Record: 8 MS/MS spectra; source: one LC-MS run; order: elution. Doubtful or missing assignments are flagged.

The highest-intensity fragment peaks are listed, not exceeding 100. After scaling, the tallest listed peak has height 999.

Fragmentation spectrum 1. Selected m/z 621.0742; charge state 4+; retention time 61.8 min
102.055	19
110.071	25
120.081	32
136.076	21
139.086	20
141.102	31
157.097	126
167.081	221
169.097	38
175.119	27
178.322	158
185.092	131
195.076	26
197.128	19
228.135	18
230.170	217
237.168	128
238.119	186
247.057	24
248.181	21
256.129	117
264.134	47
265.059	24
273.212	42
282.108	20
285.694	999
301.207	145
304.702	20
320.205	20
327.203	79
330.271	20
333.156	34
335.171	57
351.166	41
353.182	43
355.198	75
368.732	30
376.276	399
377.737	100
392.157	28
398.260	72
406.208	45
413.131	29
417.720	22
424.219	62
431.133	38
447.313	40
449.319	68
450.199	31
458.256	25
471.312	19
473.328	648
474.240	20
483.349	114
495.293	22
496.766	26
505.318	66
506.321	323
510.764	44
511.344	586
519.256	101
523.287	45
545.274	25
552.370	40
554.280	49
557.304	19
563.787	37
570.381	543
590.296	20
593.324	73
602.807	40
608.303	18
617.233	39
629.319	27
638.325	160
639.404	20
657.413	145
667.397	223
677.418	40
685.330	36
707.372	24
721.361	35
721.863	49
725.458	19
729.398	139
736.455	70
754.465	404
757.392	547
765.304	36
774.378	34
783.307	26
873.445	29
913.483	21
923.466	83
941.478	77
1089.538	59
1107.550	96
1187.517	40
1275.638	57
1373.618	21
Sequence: [+229.1629]-APIPC[+45.9877]PS[+79.9663]PSPAPSAVPSPPK[+229.1629] [0.60] / [+229.1629]-APIPC[+45.9877]PSPS[+79.9663]PAPSAVPSPPK[+229.1629] [0.35]
Localization is not certain.
Assigned peaks (best match): internal PA-CO 141.102; internal PS-CO 157.097; internal PS-H2O 167.081; internal PA 169.097; internal PS 185.092; internal VP 197.128; intact tag 230.170; y(2)++ 237.168; internal SPA-H2O 238.119; internal PC[+45.9877] 247.057; internal SPA 256.129; internal PS[+79.9663] 265.059; a(1) 273.212; y(3)++ 285.694; b(1) 301.207; y(4)-H2O++ 320.205; internal PSPA 353.182; internal PSAV 355.198; y(5)-H2O++ 368.732; y(1) 376.276; y(5)++ 377.737; b(2) 398.260; internal PAPSA 424.219; y(2) 473.328; a(3) 483.349; b(3) 511.344; internal PAPSAV 523.287; y(3)-H2O 552.370; y(3) 570.381; internal PS[+79.9663]PSPA 617.233; y(4)-H2O 639.404; y(4) 657.413; a(5) 729.398; y(5)-H2O 736.455; y(5) 754.465; b(5) 757.392; b(7)-H3PO4 923.466; b(9)-H3PO4 1107.550; b(9)-H2O 1187.517; b(11)-H3PO4 1275.638; b(11) 1373.618

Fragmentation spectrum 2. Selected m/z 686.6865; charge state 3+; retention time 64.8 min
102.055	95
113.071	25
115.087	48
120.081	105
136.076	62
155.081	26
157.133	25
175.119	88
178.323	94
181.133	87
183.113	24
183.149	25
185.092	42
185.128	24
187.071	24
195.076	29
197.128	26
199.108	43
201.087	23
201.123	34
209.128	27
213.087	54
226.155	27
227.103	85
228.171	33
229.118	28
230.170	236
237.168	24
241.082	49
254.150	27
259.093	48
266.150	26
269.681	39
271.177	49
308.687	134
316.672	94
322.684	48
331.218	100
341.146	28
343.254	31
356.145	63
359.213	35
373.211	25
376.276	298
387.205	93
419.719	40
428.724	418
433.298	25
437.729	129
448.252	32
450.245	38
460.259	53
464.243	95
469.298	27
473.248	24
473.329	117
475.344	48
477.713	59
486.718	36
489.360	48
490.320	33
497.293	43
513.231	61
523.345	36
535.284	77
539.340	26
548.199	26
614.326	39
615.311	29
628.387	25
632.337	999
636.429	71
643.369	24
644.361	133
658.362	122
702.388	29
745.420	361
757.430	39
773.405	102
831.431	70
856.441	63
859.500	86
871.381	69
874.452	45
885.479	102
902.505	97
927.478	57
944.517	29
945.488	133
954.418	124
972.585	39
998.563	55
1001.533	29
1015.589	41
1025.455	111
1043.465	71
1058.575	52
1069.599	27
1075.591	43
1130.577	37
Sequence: [+229.1629]-TPS[+79.9663]FETALRLPSSSVR as its M+1 isotope [0.55] / [+229.1629]-T[+79.9663]PSFETALRLPSSSVR as its M+1 isotope [0.45]
Localization is not certain.
Assigned peaks (best match): immonium E 102.055; immonium F 120.081; y(1) 175.119; intact tag 230.170; y(6)++ 316.672; b(1) 331.218; y(7)++ 373.211; y(4) 448.252; b(3)-H3PO4 497.293; y(5) 535.284; y(6)-H2O 614.326; y(6)-NH3 615.311; y(6) 632.337; b(4)-H3PO4 644.361; y(7) 745.420; b(5)-H3PO4 773.405; b(5) 871.381; b(6)-H3PO4 874.452; b(7)-H3PO4 945.488; b(6)-H2O 954.418; b(7)-H2O 1025.455; b(7) 1043.465; b(8)-H3PO4 1058.575

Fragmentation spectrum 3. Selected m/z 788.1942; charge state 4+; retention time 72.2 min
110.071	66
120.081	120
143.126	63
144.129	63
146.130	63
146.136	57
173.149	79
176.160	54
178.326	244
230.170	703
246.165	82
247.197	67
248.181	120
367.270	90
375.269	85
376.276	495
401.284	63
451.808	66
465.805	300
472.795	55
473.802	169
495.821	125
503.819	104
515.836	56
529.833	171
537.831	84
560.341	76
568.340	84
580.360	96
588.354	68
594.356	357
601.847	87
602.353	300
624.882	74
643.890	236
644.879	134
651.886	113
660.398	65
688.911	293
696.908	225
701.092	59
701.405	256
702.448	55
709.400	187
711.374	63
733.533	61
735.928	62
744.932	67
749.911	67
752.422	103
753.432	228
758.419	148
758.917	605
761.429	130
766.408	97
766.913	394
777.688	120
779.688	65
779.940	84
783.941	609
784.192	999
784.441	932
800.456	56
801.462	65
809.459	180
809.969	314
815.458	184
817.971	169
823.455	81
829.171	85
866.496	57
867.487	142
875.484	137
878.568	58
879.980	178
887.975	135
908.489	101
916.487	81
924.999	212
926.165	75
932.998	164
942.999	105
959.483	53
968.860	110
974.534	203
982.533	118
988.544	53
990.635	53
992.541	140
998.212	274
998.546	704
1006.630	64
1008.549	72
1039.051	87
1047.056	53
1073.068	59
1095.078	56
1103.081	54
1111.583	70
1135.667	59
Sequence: [+229.1629]-TK[+229.1629]LEQQDDDLEGSLEQEK[+229.1629]K[+229.1629] [0.75]
Assigned peaks: intact tag 230.170; y(2)++ 367.270; y(1) 376.276; b(3)++ 401.284; b(4)++ 465.805; y(4)++ 495.821; b(5)++ 529.833; y(5)++ 560.341; y(7)-NH3++ 651.886; y(7)++ 660.398; y(8)++ 688.911; y(2) 733.533; y(9)++ 753.432; b(9)++ 766.408; y(10)-NH3++ 801.462; y(10)++ 809.969; y(11)++ 867.487; y(12)-NH3++ 916.487; y(12)++ 924.999; y(4) 990.635

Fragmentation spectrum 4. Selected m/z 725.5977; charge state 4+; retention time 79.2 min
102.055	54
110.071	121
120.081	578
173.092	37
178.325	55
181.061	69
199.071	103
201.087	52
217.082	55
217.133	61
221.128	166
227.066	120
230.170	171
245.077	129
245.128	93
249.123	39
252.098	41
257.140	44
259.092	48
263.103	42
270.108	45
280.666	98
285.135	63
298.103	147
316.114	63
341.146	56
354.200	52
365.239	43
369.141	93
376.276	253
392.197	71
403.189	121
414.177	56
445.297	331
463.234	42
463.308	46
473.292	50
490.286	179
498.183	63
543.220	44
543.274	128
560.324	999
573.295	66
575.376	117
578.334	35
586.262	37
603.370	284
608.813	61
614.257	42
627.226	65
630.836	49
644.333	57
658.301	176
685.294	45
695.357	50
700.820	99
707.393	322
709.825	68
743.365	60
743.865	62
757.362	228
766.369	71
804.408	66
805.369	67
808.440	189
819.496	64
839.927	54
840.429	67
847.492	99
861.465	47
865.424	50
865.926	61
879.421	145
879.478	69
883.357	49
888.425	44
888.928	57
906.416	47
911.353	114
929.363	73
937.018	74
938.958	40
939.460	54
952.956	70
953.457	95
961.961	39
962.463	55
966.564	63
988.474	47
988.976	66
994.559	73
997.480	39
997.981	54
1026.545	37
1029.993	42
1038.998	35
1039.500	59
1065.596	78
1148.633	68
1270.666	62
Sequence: [+229.1629]-EDAAEEFHPYIPFFATFDS[+79.9663]K[+229.1629] [0.90]
Assigned peaks: immonium E 102.055; immonium H 110.071; immonium F 120.081; internal AT 173.092; internal AE 201.087; internal PF-CO 217.133; internal TF-CO 221.128; intact tag 230.170; internal PF 245.128; internal TF 249.123; internal FH-CO 257.140; internal EE 259.092; internal FD 263.103; y(3)-H3PO4++ 280.666; internal FH 285.135; y(4)-H3PO4++ 354.200; y(1) 376.276; internal PFF 392.197; y(4)++ 403.189; internal EFH 414.177; y(2)-H3PO4 445.297; internal PFFA 463.234; internal EEFH 543.220; y(2) 543.274; y(3)-H3PO4 560.324; y(3) 658.301; b(10)-H2O++ 700.820; y(4)-H3PO4 707.393; b(10)++ 709.825; b(11)-H2O++ 757.362; b(11)++ 766.369; y(4) 805.369; y(5)-H3PO4 808.440; b(13)-H2O++ 879.421; y(6)-H3PO4 879.478; b(13)++ 888.425; b(13)++ iso1 888.928; y(5) 906.416; b(14)-H2O++ 952.956; b(14)-H2O++ iso1 953.457; b(14)++ 961.961; b(14)++ iso1 962.463; b(15)-H2O++ 988.474; b(15)-H2O++ iso1 988.976; b(15)++ 997.480; b(15)++ iso1 997.981; y(7)-H3PO4 1026.545; b(16)-H2O++ 1038.998; b(16)-H2O++ iso1 1039.500; y(9)-H3PO4 1270.666

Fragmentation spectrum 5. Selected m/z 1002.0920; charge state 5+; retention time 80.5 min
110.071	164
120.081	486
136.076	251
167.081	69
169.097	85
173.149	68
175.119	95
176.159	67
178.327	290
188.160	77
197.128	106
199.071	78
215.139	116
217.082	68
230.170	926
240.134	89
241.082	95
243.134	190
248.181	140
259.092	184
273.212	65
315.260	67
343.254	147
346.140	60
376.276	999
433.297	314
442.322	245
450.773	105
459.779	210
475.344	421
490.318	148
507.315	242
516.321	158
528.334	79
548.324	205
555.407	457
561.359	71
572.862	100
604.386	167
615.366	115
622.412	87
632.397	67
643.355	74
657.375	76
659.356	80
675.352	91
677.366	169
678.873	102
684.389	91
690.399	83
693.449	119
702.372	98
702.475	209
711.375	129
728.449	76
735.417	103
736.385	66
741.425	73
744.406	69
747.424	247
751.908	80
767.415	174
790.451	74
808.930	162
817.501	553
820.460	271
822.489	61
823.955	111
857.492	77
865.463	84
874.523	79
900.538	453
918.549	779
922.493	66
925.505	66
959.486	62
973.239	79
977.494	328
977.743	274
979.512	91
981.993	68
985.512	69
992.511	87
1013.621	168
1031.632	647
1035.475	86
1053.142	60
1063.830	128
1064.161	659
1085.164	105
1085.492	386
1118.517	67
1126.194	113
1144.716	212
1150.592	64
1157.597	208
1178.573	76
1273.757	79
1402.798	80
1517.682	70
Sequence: [+229.1629]-IVLFDTLLEEYSVPNK[+229.1629]DNQEESGM[+15.9949]EARN[+0.9840]EGEGDSEEVK[+229.1629] as its M+2 isotope [0.35] / [+229.1629]-IVLFDTLLEEYSVPN[+0.9840]K[+229.1629]DNQEESGM[+15.9949]EARNEGEGDSEEVK[+229.1629] as its M+2 isotope [0.15] / [+229.1629]-IVLFDTLLEEYSVPNK[+229.1629]DN[+0.9840]QEESGM[+15.9949]EARNEGEGDSEEVK[+229.1629] as its M+2 isotope [0.15] / [+229.1629]-IVLFDTLLEEYSVPNK[+229.1629]DNQEESGM[+15.9949]EARNEGEGDSEEVK[+229.1629] as its M+3 isotope [0.15]
Either deamidation, or the instrument picked a heavier isotope.
Assigned peaks (best match): immonium F 120.081; immonium Y 136.076; internal VP 197.128; internal DT-H2O 199.071; internal TL 215.139; internal DT 217.082; intact tag 230.170; internal EE-H2O 241.082; internal LE 243.134; internal EE 259.092; a(1) 315.260; b(1) 343.254; y(1) 376.276; b(2) 442.322; y(2) 475.344; b(3) 555.407; y(3) 604.386; internal PNK[+229.1629]D 684.389; b(4) 702.475; b(5) 817.501; y(5) 820.460; b(6)-H2O 900.538; b(6) 918.549; y(7) 992.511; b(7)-H2O 1013.621; b(7) 1031.632; y(25)+++ 1085.164; y(25)+++ iso1 1085.492; b(8) 1144.716; y(9) 1178.573; b(9) 1273.757; b(10) 1402.798

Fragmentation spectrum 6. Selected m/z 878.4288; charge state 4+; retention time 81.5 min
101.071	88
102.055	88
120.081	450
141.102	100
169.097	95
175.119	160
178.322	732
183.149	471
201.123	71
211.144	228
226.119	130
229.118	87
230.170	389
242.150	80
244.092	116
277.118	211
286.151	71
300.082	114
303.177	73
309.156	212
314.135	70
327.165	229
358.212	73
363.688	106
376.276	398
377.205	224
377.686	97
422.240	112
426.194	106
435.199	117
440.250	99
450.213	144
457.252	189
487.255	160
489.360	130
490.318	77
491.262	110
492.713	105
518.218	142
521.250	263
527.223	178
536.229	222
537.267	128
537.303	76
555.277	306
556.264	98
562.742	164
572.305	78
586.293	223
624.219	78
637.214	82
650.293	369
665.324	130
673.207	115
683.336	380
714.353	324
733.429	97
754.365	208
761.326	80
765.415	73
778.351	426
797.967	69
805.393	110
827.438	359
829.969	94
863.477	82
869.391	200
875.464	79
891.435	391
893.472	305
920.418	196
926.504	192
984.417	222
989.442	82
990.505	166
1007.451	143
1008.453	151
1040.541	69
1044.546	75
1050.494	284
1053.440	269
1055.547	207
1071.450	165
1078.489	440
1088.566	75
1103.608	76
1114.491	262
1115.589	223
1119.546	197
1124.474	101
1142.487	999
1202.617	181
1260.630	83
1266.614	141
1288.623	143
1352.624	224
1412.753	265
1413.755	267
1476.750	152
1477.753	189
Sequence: [+229.1629]-M[+31.9898]YPTDDSAPLPAGTLDQPLFEVIQEAM[+15.9949]QR [0.85]
Assigned peaks: immonium Q 101.071; immonium E 102.055; immonium F 120.081; y(1) 175.119; internal PAG 226.119; intact tag 230.170; y(2)-NH3 286.151; y(2) 303.177; internal PTD 314.135; internal PAGT 327.165; internal PLF 358.212; internal PAGTL 440.250; y(3) 450.213; y(4)-CH4SO 457.252; internal PLFE 487.255; y(4) 521.250; internal PLPAGT 537.303; internal PAGTLD 555.277; b(2) 556.264; y(5)-CH4SO 586.293; y(5) 650.293; y(6)-CH4SO 714.353; b(4) 754.365; y(6)-NH3 761.326; y(6) 778.351; y(7)-CH4SO 827.438; b(5) 869.391; y(7) 891.435; y(8)-CH4SO 926.504; b(6) 984.417; y(8) 990.505; b(7)-H2O 1053.440; y(9)-CH4SO 1055.547; b(7) 1071.450; a(8) 1114.491; y(9) 1119.546; b(8)-H2O 1124.474; b(8) 1142.487; y(10)-CH4SO 1202.617; y(10) 1266.614; b(10) 1352.624; y(12)-CH4SO 1412.753; y(12)-CH4SO iso1 1413.755; y(12) 1476.750; y(12) iso1 1477.753

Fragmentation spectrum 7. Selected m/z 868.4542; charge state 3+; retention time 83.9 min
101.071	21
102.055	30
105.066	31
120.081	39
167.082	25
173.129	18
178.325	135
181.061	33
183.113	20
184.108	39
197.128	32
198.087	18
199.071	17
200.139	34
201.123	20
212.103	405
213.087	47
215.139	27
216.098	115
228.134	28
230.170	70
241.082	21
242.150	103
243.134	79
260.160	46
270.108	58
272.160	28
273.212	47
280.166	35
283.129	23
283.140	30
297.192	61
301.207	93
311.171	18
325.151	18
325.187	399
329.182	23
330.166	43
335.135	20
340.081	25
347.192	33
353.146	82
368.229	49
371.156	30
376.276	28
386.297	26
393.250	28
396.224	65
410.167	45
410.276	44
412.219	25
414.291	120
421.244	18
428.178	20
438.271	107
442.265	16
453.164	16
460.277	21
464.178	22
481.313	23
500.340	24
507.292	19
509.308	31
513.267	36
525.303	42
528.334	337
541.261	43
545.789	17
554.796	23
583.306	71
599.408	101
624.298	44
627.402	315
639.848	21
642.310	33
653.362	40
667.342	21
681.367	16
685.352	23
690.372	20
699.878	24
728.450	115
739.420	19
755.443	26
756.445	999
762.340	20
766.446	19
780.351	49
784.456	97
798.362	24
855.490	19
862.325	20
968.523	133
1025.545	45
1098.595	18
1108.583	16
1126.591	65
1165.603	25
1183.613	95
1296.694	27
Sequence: [+229.1629]-ALNVEPDGTGLTC[+45.9877]SLAPNILSQL as its M+2 isotope [0.99]
Assigned peaks: immonium Q 101.071; immonium E 102.055; internal SL-CO 173.129; internal SL-H2O 183.113; internal PN-CO 184.108; internal LT-H2O 197.128; internal SQ-H2O 198.087; internal LN-CO 200.139; internal SL 201.123; internal PN 212.103; internal PD 213.087; internal LT 215.139; internal SQ 216.098; internal LN 228.134; intact tag 230.170; y(2)-H2O 242.150; y(2)-NH3 243.134; y(2) 260.160; internal PDG 270.108; internal TGL 272.160; a(1) 273.212; internal APN 283.140; b(1) 301.207; internal PNI 325.187; y(3)-H2O 329.182; y(3)-NH3 330.166; y(3) 347.192; internal PDGT 371.156; a(2) 386.297; internal LAPN 396.224; b(2) 414.291; internal PDGTG 428.178; internal PNIL 438.271; y(4)-H2O 442.265; y(4) 460.277; a(3) 500.340; internal PNILS 525.303; b(3) 528.334; internal PDGTGL 541.261; a(4) 599.408; b(4) 627.402; internal PNILSQ 653.362; a(5) 728.450; b(5)-NH3 739.420; b(5) 756.445; y(7)-H2O 766.446; y(7) 784.456; y(8) 855.490; b(7) 968.523; b(8) 1025.545; a(9) 1098.595; b(9)-H2O 1108.583; b(9) 1126.591; b(10)-H2O 1165.603; b(10) 1183.613; b(11) 1296.694

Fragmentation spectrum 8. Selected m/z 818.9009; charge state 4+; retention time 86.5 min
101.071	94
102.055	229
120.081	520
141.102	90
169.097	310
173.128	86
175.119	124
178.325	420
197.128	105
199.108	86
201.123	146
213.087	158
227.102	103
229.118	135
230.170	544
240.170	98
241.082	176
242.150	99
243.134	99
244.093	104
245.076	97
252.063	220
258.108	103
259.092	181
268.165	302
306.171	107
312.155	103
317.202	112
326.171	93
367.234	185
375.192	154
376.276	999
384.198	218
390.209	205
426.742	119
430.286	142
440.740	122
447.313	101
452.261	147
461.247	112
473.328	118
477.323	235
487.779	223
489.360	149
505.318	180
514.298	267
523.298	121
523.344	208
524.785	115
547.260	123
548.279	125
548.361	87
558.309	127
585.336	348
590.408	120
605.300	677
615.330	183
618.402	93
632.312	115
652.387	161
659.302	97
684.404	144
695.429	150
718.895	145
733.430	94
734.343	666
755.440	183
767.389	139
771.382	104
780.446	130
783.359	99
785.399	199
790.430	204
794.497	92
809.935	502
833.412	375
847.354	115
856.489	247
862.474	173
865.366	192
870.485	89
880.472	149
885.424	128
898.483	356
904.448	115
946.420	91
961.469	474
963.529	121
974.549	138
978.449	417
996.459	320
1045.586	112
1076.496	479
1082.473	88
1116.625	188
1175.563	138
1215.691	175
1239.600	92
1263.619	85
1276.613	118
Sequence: [+229.1629]-SPS[+79.9663]QSSLPAVVVETFSATVN[+0.9840]GAVEGSAGTGR [0.90]
Assigned peaks: immonium Q 101.071; immonium E 102.055; immonium F 120.081; y(1) 175.119; intact tag 230.170; internal N[+0.9840]GA 244.093; internal PAV 268.165; b(1) 317.202; internal PAVV 367.234; y(4) 390.209; y(5) 461.247; y(6) 548.279; y(7) 605.300; y(8) 734.343; b(6)-H3PO4 785.399; y(9) 833.412; b(6)-H2O 865.366; b(7)-H3PO4 898.483; y(10) 904.448; y(11) 961.469; b(7)-H2O 978.449; b(7) 996.459; y(12) 1076.496; y(13) 1175.563; b(10) 1263.619; y(14) 1276.613

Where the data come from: The sample analysed here came from Mus musculus. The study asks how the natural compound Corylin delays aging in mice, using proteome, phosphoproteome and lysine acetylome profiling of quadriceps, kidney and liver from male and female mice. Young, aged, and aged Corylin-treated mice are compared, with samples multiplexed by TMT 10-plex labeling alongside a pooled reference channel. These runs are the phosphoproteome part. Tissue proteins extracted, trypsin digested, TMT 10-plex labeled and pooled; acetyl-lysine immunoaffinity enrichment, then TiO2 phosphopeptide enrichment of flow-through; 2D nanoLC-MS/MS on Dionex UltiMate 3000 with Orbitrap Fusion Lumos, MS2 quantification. Sample conditions: strain: C57BL/6J; material: quadriceps muscle; extract: TiO2 phosphopeptide enrichment (acetyl-lysine flow-through); sex: male; mixed groups: young, aged, aged + Corylin, pooled reference. The protease used was trypsin. The instrument was Orbitrap Fusion Lumos.